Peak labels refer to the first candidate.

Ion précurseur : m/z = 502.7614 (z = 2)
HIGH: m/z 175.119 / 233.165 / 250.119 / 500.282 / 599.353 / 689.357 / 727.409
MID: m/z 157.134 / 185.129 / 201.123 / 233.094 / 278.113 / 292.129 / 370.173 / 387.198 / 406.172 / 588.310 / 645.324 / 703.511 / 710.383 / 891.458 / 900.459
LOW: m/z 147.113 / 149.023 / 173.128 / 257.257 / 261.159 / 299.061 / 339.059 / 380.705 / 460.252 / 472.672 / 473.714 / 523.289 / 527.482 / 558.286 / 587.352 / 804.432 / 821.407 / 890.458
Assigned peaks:
- 175.12: y1 +R
- 387.20: y3 +PD
- 500.28: y4 +L
- 599.35: y5 +V
- 727.41: y6 +Q
- 278.11: b2 +NY
- 406.17: b3 +Q
- 370.17: y3-NH3
- 710.38: y6-NH3
- 250.12: a2
- 292.13: YQ internal
Suggested sequence: NYQVLPDR
Assignment confidence: near certain, 99%
Modifications: none
Chemical formula: C44H69N13O14
Monoisotopic mass: 1003.5087 Da
Error: -0.4 ppm
Share of listed intensity explained: 52%
Cleavages seen: 5 of 7
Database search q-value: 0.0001
Species: Mus musculus
Neutral mass: 1003.508 Da
Order not fixed by the main ion series: N1-Y2, P6-D7

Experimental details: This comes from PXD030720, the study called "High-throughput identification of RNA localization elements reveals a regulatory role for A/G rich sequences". The sample is from Mus musculus. Recorded for this sample: material: RNA pull-down eluate from differentiated neuronal cell lysate; extract: desthiobiotinylated RNA affinity purification. Cleavage enzyme: trypsin. MS used: Q Exactive HF. These are deconvoluted peaks, so an ion of higher charge, the precursor included, can appear at its 1+ m/z.